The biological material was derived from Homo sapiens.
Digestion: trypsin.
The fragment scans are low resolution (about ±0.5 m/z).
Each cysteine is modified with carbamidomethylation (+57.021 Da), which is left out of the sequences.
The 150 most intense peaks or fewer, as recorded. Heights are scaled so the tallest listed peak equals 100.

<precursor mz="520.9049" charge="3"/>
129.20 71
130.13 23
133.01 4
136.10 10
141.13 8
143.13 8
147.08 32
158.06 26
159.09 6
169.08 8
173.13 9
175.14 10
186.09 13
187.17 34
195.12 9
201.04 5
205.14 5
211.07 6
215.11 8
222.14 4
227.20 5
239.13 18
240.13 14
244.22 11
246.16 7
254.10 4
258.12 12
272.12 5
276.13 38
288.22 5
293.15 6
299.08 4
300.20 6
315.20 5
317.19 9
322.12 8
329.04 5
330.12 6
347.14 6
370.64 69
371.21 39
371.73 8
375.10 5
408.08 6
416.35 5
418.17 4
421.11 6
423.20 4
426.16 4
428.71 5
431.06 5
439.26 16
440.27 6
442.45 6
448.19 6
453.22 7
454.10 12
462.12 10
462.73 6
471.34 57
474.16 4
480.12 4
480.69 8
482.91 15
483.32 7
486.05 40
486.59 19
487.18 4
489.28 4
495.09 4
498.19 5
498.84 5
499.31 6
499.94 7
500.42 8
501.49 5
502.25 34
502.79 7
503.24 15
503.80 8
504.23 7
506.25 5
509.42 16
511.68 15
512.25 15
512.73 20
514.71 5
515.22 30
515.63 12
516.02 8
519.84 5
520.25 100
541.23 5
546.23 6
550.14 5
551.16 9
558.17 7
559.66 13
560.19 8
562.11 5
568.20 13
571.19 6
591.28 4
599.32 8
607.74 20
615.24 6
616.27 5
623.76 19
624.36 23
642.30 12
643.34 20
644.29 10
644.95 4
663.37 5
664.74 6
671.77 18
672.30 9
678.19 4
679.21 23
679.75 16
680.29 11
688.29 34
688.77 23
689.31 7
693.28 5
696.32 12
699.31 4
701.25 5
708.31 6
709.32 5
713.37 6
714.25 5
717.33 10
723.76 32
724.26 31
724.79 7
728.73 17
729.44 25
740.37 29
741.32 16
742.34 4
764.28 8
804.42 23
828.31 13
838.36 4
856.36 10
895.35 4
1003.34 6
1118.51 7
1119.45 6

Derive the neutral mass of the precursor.
The calculation (m/z − 1.00728) × 3 returns 1559.693 Da.

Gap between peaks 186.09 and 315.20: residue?
Between the peaks lies a gap of 129.11, matching glutamate (E), for which the residue mass is 129.04.

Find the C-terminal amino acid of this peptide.
K, lysine.

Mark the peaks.
y_1+ (147.08), y_2+ (276.13), y_3+ (439.26), y_4+ (568.20), y_5+ (696.32), y_6+ (856.36), y_6++ (428.71), y_7+ (1003.34), y_7++ (502.25), y_8+ (1118.51), y_8++ (559.66), y_9++ (623.76), y_10++ (688.29), y_11++ (723.76), b_2+ (186.09), b_3+ (315.20), b_5+ (558.17), b_10++ (643.34), y_1-H2O+ (129.20), y_2-H2O+ (258.12), b_2-NH3+ (169.08), b_4-NH3+ (426.16), b_5-NH3+ (541.23), a_2+ (158.06), precursor-H2O+++ (515.22), imm Y (136.10), y_3+ M+1 (440.27), y_8+ M+1 (1119.45)

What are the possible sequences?
NAEKDFCKEYEK
Match probability: 0.99

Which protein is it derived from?
Serine protease inhibitor Kazal-type 5 (SPINK5, Q9NQ38), residues 219 to 230.

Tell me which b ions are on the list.
b2, b3, b5 and b10.

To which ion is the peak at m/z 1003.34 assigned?
The identity of the m/z 1003.34 peak is y_7+: the last 7 residues (FCKEYEK), charge 1+.

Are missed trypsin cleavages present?
The enzyme failed to cut after K4 and K8, giving a count of 2.